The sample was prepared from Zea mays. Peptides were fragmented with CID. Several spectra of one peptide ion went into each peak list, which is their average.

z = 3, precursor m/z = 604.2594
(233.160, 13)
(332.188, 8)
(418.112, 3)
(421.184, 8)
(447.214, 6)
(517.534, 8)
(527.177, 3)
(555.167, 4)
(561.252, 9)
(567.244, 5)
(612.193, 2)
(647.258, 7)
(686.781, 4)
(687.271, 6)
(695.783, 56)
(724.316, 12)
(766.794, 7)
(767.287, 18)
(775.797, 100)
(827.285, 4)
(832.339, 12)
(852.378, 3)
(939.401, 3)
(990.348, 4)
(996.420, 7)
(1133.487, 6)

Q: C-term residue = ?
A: K, lysine.

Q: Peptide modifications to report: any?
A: Yep: carbamidomethylation on C3, carbamidomethylation on C5 and deamidation on N12.

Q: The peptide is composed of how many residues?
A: Peptide length = 15 residues.

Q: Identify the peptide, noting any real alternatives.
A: FIC[Carbamidomethyl]PC[Carbamidomethyl]HGSQYNN[Deamidated]QGK, 0.90

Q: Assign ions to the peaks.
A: a2 at 233.160 | y3 at 332.188 | C[Carbamidomethyl]PC[Carbamidomethyl] internal at 418.112 | b3 at 421.184 | y4 at 447.214 | y13 3+ at 517.534 | C[Carbamidomethyl]PC[Carbamidomethyl]H internal at 555.167 | y5 at 561.252 | y10 2+ at 567.244 | y11 2+ at 647.258 | y12-H2O 2+ at 686.781 | y12-NH3 2+ at 687.271 | y12 2+ at 695.783 | y6 at 724.316 | y13-H2O 2+ at 766.794 | y13-NH3 2+ at 767.287 | y13 2+ at 775.797 | y14 2+ at 832.339 | y7 at 852.378 | y8 at 939.401 | y9 at 996.420 | y10 at 1133.487